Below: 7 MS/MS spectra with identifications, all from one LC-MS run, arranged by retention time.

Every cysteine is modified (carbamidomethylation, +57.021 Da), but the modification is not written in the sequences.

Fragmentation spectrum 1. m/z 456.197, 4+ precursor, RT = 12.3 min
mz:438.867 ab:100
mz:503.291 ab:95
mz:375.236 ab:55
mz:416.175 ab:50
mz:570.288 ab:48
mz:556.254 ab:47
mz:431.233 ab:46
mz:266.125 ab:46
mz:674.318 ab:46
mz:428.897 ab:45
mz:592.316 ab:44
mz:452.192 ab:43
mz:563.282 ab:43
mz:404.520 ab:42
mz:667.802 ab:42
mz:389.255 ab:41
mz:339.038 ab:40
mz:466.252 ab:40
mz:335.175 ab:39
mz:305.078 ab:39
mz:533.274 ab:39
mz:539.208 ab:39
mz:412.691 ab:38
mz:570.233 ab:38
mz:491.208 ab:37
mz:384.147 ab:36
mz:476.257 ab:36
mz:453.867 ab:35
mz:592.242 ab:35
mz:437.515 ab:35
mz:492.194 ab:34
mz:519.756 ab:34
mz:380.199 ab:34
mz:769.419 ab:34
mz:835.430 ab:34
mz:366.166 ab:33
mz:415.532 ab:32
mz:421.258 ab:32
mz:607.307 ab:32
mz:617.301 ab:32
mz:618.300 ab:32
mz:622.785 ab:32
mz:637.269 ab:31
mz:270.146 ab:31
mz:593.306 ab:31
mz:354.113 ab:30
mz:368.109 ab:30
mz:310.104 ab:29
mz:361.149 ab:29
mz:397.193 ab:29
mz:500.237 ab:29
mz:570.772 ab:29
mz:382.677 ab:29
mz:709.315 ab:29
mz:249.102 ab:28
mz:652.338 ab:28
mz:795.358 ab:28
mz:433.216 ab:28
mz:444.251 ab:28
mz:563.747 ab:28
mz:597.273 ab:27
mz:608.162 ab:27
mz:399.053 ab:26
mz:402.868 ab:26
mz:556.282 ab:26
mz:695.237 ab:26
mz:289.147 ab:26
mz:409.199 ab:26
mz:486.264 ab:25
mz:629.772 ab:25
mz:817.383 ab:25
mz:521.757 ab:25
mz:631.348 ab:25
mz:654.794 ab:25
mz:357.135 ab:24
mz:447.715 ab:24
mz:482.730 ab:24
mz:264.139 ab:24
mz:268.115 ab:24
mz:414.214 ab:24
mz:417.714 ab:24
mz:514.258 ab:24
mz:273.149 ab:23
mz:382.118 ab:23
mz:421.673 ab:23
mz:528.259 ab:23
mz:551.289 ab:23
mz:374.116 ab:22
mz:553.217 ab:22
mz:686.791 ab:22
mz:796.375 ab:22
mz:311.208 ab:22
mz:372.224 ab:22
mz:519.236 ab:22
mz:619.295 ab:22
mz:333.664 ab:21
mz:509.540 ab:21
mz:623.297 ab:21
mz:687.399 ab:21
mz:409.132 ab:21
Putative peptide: HELKGDHFM[Oxidation]M[Oxidation]NDGMK, probability 0.90
Chemical formula: C75H116N22O25S3; Theoretical neutral mass: 1820.7644 Da; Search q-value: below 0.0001; Observed mass: 1820.759 Da
Ions assigned:
b2-H2O 249.102
y3 335.175
b3 380.199
b7²⁺ 409.199
b8²⁺ 482.730
y13³⁺ 519.236
b9²⁺ 556.254
b10²⁺ 629.772
b11²⁺ 686.791
b7 817.383

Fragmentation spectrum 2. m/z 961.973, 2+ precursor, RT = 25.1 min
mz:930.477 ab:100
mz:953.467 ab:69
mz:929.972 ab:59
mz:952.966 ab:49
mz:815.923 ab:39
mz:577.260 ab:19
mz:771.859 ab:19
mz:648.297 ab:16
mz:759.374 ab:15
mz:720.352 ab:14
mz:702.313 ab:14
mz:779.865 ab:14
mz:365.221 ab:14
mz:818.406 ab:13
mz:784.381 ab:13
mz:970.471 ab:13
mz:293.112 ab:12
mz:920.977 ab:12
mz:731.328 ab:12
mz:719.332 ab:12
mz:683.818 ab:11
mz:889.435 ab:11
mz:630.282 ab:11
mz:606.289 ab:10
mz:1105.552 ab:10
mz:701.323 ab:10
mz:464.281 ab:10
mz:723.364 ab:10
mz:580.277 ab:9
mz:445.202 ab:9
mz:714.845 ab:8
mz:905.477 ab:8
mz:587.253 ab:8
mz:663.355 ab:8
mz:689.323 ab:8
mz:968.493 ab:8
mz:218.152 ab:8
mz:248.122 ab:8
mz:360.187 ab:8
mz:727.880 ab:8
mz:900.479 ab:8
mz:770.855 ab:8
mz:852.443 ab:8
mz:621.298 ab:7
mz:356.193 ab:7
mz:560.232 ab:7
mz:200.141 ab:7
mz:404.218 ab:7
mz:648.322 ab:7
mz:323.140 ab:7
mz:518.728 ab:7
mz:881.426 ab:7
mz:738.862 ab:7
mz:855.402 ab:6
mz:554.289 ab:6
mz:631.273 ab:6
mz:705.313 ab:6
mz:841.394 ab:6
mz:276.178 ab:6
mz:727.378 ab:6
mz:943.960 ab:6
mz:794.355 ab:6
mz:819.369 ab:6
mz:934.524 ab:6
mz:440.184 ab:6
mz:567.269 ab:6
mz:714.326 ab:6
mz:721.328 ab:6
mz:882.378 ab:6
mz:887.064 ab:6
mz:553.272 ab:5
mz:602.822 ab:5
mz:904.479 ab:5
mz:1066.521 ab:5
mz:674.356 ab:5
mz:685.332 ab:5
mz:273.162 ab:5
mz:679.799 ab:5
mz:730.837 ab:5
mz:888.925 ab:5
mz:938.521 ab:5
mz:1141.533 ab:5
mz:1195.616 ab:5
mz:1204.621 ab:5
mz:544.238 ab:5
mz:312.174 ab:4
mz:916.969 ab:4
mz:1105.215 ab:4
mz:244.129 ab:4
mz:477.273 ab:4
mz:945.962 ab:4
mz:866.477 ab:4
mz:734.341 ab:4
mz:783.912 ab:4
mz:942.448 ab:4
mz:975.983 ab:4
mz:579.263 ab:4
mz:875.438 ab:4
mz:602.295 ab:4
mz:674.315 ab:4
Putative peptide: EYIGNAAVHGQM[Oxidation]ATVFAK, probability 0.99
Chemical formula: C85H131N23O26S; Theoretical neutral mass: 1921.9356 Da; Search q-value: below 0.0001; Observed mass: 1921.931 Da
Ions assigned:
y2-H2O 200.141
y2 218.152
b2 293.112
int(IGNA) 356.193
y3 365.221
b4-H2O 445.202
y4 464.281
y10²⁺ 553.272
b5-NH3 560.232
b5 577.260
y11²⁺ 602.822
b6-H2O 630.282
b6-NH3 631.273
b6 648.297
b13²⁺ 679.799
b7-H2O 701.323
b7-NH3 702.313
b7 719.332
b14-H2O²⁺ 721.328
y15-CH4SO²⁺ 727.378
y15-CH4SO²⁺ 13C 727.880
y15²⁺ 759.374
b15-H2O²⁺ 770.855
b15²⁺ 779.865
y16²⁺ 815.923
b8 818.406
b17²⁺ 888.925
parent-CH4SO²⁺ 929.972
parent-CH4SO²⁺ 13C 930.477
parent-H2O²⁺ 952.966
parent-NH3²⁺ 953.467
y9 968.493
y10 1105.552
y11 1204.621

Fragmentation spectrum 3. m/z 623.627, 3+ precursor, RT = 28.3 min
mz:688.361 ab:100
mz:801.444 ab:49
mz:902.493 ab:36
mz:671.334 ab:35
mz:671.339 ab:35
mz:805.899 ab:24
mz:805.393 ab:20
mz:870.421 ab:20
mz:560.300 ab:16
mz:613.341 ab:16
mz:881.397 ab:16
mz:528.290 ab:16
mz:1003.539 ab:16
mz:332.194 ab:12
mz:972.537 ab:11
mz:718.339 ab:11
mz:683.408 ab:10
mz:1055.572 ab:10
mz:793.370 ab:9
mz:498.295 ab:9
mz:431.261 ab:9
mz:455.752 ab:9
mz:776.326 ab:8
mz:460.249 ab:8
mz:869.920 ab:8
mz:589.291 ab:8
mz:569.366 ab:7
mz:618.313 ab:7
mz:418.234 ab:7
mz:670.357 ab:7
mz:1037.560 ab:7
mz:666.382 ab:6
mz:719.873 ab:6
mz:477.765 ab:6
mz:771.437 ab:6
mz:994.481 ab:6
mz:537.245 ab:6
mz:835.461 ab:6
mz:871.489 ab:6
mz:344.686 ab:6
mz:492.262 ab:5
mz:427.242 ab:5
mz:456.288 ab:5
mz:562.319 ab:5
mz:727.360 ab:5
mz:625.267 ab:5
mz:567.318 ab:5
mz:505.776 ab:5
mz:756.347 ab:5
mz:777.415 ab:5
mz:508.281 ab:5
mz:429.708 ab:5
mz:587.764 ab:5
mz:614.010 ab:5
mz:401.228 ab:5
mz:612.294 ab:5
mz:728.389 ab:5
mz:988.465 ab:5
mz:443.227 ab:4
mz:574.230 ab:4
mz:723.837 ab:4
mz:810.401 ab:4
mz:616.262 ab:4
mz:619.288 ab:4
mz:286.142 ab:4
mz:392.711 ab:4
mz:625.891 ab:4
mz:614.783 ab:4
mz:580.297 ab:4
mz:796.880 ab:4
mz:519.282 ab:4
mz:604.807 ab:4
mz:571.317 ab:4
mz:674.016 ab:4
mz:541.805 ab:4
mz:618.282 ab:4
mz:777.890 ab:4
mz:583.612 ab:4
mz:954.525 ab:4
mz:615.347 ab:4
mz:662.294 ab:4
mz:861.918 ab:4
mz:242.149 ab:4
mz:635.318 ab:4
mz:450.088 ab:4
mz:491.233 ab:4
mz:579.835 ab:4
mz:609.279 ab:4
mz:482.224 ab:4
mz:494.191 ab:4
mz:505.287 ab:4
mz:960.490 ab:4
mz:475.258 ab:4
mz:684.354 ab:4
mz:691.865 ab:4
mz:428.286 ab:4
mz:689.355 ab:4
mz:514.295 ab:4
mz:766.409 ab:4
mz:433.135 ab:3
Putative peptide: TTLSDEEVIYEEQQGK, probability 0.90
Chemical formula: C79H125N19O33; Theoretical neutral mass: 1867.8687 Da; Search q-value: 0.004; Protein: Valine--tRNA ligase (valS, A0ABY0LK56); Observed mass: 1867.859 Da
Ions assigned:
y5-H2O²⁺ 286.142
y3 332.194
y4-NH3 443.227
y4 460.249
y5 589.291
y6 718.339
b7 776.326
y7 881.397
y8 994.481

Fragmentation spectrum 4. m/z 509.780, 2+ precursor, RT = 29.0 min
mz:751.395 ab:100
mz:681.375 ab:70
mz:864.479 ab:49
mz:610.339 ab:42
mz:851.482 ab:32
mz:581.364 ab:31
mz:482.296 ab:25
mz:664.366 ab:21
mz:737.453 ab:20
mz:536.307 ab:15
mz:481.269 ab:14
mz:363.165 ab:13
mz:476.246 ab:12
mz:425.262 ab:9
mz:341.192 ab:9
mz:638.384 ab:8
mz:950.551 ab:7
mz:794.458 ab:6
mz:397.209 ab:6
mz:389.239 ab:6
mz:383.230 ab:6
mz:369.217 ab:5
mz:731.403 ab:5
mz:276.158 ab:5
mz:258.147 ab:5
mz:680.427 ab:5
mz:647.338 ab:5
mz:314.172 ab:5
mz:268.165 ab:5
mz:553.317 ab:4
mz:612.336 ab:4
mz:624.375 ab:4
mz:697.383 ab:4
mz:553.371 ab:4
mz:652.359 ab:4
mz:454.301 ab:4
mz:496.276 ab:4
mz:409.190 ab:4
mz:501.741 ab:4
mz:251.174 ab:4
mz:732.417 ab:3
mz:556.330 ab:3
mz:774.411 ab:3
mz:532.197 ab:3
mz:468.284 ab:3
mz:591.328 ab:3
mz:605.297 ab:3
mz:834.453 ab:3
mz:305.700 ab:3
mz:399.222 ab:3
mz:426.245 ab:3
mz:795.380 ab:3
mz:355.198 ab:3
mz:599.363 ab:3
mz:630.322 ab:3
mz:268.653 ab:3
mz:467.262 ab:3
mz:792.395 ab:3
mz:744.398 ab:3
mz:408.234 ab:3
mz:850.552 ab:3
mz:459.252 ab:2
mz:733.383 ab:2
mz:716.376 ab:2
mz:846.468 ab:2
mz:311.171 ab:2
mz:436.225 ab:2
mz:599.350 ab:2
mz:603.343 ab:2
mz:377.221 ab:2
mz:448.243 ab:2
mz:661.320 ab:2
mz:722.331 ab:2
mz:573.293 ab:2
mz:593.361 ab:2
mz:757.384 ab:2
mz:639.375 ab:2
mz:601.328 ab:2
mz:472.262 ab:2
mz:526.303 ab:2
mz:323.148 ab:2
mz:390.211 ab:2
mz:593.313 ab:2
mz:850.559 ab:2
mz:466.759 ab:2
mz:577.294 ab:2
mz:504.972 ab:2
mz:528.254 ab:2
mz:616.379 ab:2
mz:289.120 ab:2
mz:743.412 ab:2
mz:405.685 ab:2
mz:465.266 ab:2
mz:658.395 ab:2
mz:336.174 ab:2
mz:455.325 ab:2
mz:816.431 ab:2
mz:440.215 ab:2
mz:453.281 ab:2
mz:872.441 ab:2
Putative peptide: GPISQFIEK, probability 0.99
Chemical formula: C47H75N11O14; Theoretical neutral mass: 1017.5495 Da; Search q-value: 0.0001; Observed mass: 1017.545 Da
Ions assigned:
y2-H2O 258.147
b3 268.165
y4²⁺ 268.653
y2 276.158
b4 355.198
int(SQF) 363.165
y3 389.239
y8-H2O²⁺ 472.262
int(ISQF) 476.246
y8²⁺ 481.269
y4 536.307
b6 630.322
y5-NH3 647.338
y5 664.366
y6-H2O 733.383
b7 743.412
y6 751.395
y7-H2O 846.468
y7 864.479
b8 872.441

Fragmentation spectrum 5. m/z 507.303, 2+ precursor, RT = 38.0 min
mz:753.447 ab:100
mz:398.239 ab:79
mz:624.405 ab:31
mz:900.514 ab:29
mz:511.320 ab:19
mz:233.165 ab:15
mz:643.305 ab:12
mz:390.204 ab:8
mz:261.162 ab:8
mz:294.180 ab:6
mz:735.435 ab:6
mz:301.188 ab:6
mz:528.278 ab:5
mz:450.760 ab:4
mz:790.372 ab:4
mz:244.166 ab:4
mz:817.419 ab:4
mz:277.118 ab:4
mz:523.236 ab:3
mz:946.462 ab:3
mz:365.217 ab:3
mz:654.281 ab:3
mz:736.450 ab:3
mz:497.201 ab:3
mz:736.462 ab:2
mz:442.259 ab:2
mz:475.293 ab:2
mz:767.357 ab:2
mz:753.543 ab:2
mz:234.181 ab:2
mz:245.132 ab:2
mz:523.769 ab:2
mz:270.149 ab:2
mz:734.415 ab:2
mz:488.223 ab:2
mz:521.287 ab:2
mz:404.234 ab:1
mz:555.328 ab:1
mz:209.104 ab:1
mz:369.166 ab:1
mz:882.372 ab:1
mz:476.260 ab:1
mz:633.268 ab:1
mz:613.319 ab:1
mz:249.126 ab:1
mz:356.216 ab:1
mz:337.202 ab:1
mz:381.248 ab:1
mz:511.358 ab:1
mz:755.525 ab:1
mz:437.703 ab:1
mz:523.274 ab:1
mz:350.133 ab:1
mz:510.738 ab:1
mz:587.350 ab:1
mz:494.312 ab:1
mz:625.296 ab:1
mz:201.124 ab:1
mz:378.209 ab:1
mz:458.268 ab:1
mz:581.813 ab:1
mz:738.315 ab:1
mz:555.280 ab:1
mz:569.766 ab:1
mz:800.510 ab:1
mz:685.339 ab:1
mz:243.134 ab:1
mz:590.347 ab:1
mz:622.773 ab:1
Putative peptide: LFEIIPGPK, probability 0.99
Chemical formula: C50H80N10O12; Theoretical neutral mass: 1012.5957 Da; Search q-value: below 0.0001; Observed mass: 1012.591 Da
Ions assigned:
a2 233.165
int(EI) 243.134
y2 244.166
b2 261.162
int(FE) 277.118
y3 301.188
int(EII) 356.216
int(IPGP) 365.217
int(IIPG) 381.248
b3 390.204
y4 398.239
y8²⁺ 450.760
y5 511.320
y6 624.405
y7-H2O 735.435
y7 753.447
y8 900.514

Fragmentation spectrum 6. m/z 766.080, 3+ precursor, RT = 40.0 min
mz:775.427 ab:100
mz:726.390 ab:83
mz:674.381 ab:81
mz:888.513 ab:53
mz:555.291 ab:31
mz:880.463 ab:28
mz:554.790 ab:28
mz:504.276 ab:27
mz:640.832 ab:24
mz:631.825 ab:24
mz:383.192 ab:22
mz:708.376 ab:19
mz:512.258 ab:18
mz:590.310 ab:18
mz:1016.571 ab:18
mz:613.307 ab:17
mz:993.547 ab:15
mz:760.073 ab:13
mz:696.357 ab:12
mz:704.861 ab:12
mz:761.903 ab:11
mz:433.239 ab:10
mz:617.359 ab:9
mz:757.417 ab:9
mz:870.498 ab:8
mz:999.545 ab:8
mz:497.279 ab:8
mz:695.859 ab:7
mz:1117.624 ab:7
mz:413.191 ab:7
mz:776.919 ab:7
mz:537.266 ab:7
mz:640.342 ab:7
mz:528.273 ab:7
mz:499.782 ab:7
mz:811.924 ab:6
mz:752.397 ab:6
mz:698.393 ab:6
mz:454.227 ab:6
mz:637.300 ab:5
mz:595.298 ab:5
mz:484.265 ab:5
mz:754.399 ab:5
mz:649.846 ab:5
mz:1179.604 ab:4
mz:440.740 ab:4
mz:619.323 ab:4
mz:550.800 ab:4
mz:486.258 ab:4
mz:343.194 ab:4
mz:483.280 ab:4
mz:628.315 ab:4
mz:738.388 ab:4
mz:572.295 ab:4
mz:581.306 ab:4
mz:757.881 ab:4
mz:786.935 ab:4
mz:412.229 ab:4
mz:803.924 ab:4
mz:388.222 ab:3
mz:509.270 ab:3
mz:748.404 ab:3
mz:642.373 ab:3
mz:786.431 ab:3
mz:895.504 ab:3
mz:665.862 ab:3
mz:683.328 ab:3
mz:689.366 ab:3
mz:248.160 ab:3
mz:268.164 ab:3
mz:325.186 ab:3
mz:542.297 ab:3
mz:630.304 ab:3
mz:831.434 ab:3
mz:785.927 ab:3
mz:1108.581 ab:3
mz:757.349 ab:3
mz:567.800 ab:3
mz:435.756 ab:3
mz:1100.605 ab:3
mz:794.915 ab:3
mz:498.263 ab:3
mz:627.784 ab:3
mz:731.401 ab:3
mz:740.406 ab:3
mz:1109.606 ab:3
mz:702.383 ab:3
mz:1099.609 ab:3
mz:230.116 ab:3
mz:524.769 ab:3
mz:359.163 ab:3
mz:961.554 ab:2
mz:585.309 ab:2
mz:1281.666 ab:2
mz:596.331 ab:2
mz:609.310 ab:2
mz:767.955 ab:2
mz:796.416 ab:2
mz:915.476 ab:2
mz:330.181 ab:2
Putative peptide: FGAHVTLPGIDATQLTGLAGQTK, probability 0.99
Chemical formula: C102H166N28O32; Theoretical neutral mass: 2295.2223 Da; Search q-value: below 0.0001; Protein: Protein translocase subunit SecY (secY, A0A1G5J7X1); Observed mass: 2295.218 Da
Ions assigned:
y2 248.160
int(LPG) 268.164
int(TQL-H2O) 325.186
int(TQL) 343.194
int(PGID) 383.192
y8²⁺ 388.222
b8²⁺ 412.229
b4 413.191
y4 433.239
y9-H2O²⁺ 435.756
b9²⁺ 440.740
int(PGIDA) 454.227
a5 484.265
b10²⁺ 497.279
y10-H2O²⁺ 499.782
y5 504.276
b5 512.258
y11-NH3²⁺ 550.800
b11²⁺ 554.790
b11²⁺ 13C 555.291
b12-H2O²⁺ 581.306
a6 585.309
b12²⁺ 590.310
b6-H2O 595.298
b6 613.307
y6 617.359
b13-H2O²⁺ 631.825
b13²⁺ 640.832
y7 674.381
b14-H2O²⁺ 695.859
b14-H2O²⁺ 13C 696.357
a7 698.393
b14²⁺ 704.861
b7-H2O 708.376
b7 726.390
b15-H2O²⁺ 752.397
y8-H2O 757.417
parent-H2O³⁺ 760.073
y8 775.427
y16-H2O²⁺ 776.919
y16²⁺ 785.927
y16²⁺ 13C 786.431
y16²⁺ 13C2 786.935
b16²⁺ 811.924
b17-H2O²⁺ 831.434
y9-H2O 870.498
b9 880.463
y9 888.513
b10 993.547
y10-NH3 999.545
y10 1016.571
y11-H2O 1099.609
y11-H2O 13C 1100.605
b11 1108.581
y11 1117.624
b12 1179.604

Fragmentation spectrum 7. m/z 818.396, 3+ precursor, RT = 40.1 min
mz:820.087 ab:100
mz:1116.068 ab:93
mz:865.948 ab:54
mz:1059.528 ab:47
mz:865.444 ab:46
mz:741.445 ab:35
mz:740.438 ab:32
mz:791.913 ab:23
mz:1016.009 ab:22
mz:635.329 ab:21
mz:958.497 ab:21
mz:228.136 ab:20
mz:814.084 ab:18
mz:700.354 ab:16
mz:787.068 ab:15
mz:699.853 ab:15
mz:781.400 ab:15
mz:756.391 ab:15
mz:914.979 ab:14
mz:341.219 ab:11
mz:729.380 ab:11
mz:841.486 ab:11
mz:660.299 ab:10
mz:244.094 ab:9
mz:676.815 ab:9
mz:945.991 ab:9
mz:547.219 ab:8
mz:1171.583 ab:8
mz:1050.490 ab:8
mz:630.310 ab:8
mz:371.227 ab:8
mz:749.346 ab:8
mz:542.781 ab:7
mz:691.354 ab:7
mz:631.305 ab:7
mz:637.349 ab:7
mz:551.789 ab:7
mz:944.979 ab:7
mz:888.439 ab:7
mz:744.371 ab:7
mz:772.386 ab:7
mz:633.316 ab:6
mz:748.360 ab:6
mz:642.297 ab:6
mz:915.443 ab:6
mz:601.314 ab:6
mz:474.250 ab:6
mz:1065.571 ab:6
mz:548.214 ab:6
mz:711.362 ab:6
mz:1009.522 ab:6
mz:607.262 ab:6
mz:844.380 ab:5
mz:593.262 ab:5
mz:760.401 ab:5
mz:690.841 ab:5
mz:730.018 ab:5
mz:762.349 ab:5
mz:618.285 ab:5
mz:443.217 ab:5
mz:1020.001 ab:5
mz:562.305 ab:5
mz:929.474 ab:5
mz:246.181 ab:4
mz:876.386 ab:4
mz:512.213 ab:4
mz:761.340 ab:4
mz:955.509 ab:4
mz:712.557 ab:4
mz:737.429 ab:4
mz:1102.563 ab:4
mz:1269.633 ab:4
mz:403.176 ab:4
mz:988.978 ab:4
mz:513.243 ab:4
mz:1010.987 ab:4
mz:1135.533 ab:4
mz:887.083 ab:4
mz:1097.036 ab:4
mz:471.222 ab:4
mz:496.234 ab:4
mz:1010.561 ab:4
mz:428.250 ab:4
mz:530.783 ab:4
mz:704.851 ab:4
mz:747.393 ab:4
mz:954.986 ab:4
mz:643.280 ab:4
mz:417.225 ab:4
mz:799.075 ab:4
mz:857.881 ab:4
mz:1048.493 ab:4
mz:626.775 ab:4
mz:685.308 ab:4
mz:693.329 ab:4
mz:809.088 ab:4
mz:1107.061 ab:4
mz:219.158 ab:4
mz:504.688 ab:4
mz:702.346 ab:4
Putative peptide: NETAMLTTFNEVNM[Oxidation]TPINQIR, probability 0.90
Chemical formula: C103H169N29O36S2; Theoretical neutral mass: 2452.1726 Da; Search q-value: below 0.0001; Observed mass: 2452.166 Da
Ions assigned:
b2 244.094
y9-H2O²⁺ 542.781
b5 547.219
y9²⁺ 551.789
y10²⁺ 601.314
b6-H2O 642.297
b6-NH3 643.280
b6 660.299
y6 740.438
b7 761.340
y7 841.486
b8-H2O 844.380
y15-H2O²⁺ 888.439
y16-H2O²⁺ 944.979
y17-NH3²⁺ 1010.987
y19-NH3²⁺ 1097.036
y9 1102.563

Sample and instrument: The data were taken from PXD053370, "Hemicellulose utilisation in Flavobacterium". Sample species: Flavobacterium sp. F52. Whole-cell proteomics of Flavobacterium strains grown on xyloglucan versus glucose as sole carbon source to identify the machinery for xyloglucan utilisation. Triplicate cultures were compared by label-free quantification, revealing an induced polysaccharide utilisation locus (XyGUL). The sample: material: whole cells; medium: minimal A medium with glucose. Proteins were subjected to digestion with trypsin. For these measurements the instrument was Orbitrap Fusion.